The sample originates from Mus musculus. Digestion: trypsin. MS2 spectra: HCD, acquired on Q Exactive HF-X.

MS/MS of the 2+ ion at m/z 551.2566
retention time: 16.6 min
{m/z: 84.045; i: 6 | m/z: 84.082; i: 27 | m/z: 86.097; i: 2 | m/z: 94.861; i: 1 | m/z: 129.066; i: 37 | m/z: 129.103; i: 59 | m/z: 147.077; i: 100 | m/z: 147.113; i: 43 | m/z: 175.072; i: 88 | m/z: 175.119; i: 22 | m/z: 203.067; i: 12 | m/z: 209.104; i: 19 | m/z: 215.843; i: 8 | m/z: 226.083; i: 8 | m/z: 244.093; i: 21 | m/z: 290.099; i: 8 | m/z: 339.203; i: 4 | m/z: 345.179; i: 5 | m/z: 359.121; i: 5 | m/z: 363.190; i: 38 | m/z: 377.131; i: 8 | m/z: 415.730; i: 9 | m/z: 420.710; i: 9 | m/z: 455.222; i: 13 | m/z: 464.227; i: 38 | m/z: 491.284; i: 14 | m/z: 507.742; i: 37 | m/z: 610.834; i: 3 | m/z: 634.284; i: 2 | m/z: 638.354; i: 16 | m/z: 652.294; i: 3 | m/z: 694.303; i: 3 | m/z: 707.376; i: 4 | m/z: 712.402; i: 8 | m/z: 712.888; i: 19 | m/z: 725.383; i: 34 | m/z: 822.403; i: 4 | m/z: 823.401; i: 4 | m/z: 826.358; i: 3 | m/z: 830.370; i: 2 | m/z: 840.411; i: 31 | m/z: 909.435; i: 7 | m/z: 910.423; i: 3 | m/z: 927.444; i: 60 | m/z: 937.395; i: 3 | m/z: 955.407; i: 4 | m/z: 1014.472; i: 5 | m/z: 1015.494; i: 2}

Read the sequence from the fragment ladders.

The 2+ precursor ion, m/z 551.2566, has neutral mass 1100.499 Da.

Here is the y series, read from the C-terminus and starting from water plus a proton (19.018):
y1 147.113: +128.095 = K
y3 363.190: +216.077 = perhaps C + L/I, or D + T, or E + S (order unknown)
y4 491.284: +128.094 = K
y5 638.354: +147.070 = F
y6 725.383: +87.029 = S
y7 840.411: +115.028 = D
y8 927.444: +87.033 = S
y9 1014.472: +87.028 = S
Gap from the last y ion to MH+: 87.03 = S

Start at 1.007 (a proton) and follow the b series from the N-terminus:
b2 175.072: +174.065 = perhaps A + C, or S + S (order unknown)
b4 377.131: +202.059 = perhaps A + M, or C + V, or D + S (order unknown)
b? 826.358: +449.227 = a stretch of undetermined residues
b? 955.407: +129.049 = E
Step from the final b ion to the whole peptide (MH+ - H2O): 128.09 = K

Between the cleavages of b 826.358 and y 363.190, by the precursor mass: 87.03 = S

The match is the peptide SSSDSFKSEK. Its calculated mass is 1100.499 Da.

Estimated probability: 0.99
Ion assignments:
y1 +K	147.113
y3 +SE	363.190
y4 +K	491.284
y5 +F	638.354
y6 +S	725.383
y7 +D	840.411
y7^2+	420.710
y8 +S	927.444
y8^2+	464.227
y9 +S	1014.472
y9^2+	507.742
b2 +SS	175.072
b4 +SD	377.131
b8	826.358
b9 +E	955.407
y1-18	129.103
y3-18	345.179
y6-18	707.376
y7-18	822.403
y8-18	909.435
y8-17	910.423
y8-18^2+	455.222
b3-18	244.093
b4-18	359.121
b9-18	937.395
a2	147.077
int SD	203.067
int SSD	290.099
Imm-E-18	84.045
Imm-K-17	84.082
y7-18 M+1	823.401